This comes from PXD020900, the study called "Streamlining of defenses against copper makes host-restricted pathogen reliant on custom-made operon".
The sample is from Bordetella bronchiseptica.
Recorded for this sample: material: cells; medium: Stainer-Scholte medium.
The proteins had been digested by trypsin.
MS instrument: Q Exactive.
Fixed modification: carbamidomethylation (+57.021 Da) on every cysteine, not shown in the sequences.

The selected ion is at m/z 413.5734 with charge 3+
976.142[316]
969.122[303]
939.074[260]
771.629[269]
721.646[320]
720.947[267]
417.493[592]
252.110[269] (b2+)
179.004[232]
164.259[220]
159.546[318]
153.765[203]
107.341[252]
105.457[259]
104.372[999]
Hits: {"HNTLIGAMLLR": 0.60}